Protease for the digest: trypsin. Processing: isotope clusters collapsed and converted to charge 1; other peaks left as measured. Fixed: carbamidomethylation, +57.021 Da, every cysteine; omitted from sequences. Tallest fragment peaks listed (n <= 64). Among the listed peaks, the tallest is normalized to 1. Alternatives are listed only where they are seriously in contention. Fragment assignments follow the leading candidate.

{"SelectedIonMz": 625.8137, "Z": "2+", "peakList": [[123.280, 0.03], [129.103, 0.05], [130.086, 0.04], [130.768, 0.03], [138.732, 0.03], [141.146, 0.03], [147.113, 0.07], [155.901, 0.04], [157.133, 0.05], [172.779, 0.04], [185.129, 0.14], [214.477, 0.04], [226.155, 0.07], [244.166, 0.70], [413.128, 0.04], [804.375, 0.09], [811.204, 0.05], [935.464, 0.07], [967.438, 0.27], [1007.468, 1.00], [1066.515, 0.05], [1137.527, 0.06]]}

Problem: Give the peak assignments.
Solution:
y_1 +K	147.11
y_2 +P	244.17
y_6	804.38
y_7 +Y	967.44
y_8 +V	1066.52
y_9 +A	1137.53
b_2 +IA	185.13
b_8	1007.47
y_1-H2O	129.10
y_1-NH3	130.09
y_2-H2O	226.16
a_2	157.13

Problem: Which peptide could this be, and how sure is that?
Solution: IAVYCERDPK
Posterior probability: 0.99